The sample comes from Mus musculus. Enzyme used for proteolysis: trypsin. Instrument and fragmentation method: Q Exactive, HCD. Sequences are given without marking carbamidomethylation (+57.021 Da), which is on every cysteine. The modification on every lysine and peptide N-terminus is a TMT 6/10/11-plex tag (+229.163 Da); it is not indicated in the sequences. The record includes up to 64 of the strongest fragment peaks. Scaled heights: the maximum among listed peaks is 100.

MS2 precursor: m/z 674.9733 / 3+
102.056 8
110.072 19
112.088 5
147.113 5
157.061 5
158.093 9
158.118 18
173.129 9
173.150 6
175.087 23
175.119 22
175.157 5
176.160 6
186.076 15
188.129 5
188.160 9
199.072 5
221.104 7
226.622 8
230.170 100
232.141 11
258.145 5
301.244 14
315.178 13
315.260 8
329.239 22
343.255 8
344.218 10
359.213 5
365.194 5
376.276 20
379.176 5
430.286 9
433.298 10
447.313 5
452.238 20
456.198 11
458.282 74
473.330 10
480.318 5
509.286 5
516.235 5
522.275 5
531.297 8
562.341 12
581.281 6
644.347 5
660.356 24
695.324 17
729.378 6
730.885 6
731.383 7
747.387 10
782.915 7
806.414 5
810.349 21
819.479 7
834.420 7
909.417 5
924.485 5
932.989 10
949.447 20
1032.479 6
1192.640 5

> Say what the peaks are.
{"y1": 175.119, "y2": 232.141, "y3": 379.176, "y4": 516.235, "b1": 329.239, "b2": 458.282, "b3": 660.356, "b4": 747.387, "b5": 834.420, "b6": 949.447, "y1-NH3": 158.093, "y3-CH4SO": 315.178, "y4-CH4SO": 452.238, "y5-CH4SO": 581.281, "y6-CH4SO": 695.324, "y7-CH4SO": 810.349, "y8-CH4SO": 909.417, "b4-H2O": 729.378, "b7-H2O": 1032.479, "a1": 301.244, "a2": 430.286, "imm. E": 102.056, "imm. H": 110.072, "imm. R-NH3": 112.088, "whole tag": 230.170}

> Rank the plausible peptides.
VEW[+15.9949]SSDTVDNEHM[+15.9949]GR (highly likely)

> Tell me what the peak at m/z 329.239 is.
You are looking at b1 at m/z 329.239, which corresponds to the first residue (V), charge 1+.